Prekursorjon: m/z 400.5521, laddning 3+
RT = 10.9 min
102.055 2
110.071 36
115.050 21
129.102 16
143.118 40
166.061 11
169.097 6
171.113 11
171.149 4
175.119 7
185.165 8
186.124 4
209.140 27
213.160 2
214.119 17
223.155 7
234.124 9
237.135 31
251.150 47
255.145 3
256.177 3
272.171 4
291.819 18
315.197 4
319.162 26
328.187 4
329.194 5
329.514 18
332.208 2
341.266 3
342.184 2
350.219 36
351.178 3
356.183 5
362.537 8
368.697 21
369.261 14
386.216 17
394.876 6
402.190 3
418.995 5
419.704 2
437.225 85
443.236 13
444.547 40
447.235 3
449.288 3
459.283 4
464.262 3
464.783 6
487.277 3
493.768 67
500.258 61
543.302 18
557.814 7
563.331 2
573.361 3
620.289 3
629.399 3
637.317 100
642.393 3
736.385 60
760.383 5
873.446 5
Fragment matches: 175.12 = y1, 272.17 = y2, 329.19 = y3, 386.22 = y4, 443.24 = y5, 500.26 = y6, 637.32 = y7, 319.16 = y7(2+), 736.39 = y8, 368.70 = y8(2+), 873.45 = y9, 437.23 = y9(2+), 291.82 = y9(3+), 493.77 = y10(2+), 329.51 = y10(3+), 543.30 = y11(2+), 362.54 = y11(3+), 115.05 = b1, 214.12 = b2, 464.26 = b4, 563.33 = b5, 255.15 = y2-NH3, 620.29 = y7-NH3, 186.12 = a2, 394.88 = p-NH3(3+), 185.17 = int. VL-CO, 209.14 = int. HV-CO, 213.16 = int. VL, 223.16 = int. LH-CO, 237.14 = int. HV, 251.15 = int. LH, 350.22 = int. VLH, 351.18 = int. VHGG, 449.29 = int. VLHV, 487.28 = int. LHVH, 110.07 = imm. H
Candidate peptides: {"(carb)-AVLHVHGGGGPR": "99%"}
Molecular formula: C51H82N20O14
Precursor mass error: +2.1 ppm
Share of listed intensity explained: 79%
From protein: Basement membrane-specific heparan sulfate proteoglycan core protein (HSPG2, P98160)
Protein positions: 1946-1957
Organism: Homo sapiens

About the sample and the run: Source organism: Homo sapiens. Protease used: trypsin. Method used for fragmentation: HCD.